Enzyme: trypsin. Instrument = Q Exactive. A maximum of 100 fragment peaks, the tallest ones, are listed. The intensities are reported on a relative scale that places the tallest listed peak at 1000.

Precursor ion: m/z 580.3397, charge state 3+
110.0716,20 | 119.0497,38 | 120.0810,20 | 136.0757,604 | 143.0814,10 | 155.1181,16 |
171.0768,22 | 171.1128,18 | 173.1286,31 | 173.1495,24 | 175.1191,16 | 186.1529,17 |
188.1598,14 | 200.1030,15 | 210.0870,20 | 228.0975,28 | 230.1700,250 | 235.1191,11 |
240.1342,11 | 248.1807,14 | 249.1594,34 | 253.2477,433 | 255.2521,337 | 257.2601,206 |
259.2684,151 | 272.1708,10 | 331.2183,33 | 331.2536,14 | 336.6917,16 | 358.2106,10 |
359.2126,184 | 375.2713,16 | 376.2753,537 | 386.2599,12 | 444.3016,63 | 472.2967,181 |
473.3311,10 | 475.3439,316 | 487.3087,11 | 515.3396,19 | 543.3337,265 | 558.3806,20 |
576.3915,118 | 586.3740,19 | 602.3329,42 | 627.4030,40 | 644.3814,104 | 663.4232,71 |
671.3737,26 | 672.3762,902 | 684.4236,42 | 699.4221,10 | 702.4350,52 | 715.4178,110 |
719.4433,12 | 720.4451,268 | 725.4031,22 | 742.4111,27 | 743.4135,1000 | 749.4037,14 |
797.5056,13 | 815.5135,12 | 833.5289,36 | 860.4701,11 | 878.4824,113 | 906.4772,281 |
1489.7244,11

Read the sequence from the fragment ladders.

The uncharged mass of the precursor at m/z 580.3397 (3+) is 1737.997 Da.

y series, reading in from the C-terminus, initial value water plus a proton (19.018):
y1 376.2753: +357.2575 = K(+229.16)
y2 475.3439: +99.0686 = V
y3 576.3915: +101.0476 = T
y4 663.4232: +87.0317 = S
y5 720.4451: +57.0219 = G
y6 833.5289: +113.0838 = L/I
From the end of the y ladder to the whole peptide (MH+): 905.48 = an open gap

The b ions, taken from the N-terminus, build up from a proton (1.007):
b1 359.2126: +358.2053 = E with the terminal +229.16
b2 472.2967: +113.0841 = L/I
b3 543.3337: +71.0370 = A
b4 672.3762: +129.0425 = E
b5 743.4135: +71.0373 = A
b6 906.4772: +163.0637 = Y

The match is (tmt)-EIAEAYLGSTVK(tmt) (calculated mass 1737.992 Da). The ladders do not distinguish L from I.

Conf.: very strong, 99%
Explained peaks:
  376.2753 y1
  475.3439 y2
  576.3915 y3
  663.4232 y4
  720.4451 y5
  833.5289 y6
  359.2126 b1
  472.2967 b2
  543.3337 b3
  672.3762 b4
  743.4135 b5
  906.4772 b6
  558.3806 y3-H2O
  702.4350 y5-H2O
  815.5135 y6-H2O
  725.4031 b5-H2O
  331.2183 a1
  444.3016 a2
  515.3396 a3
  644.3814 a4
  715.4178 a5
  878.4824 a6
  171.1128 internal LG
  136.0757 immonium Y
  230.1700 intact tag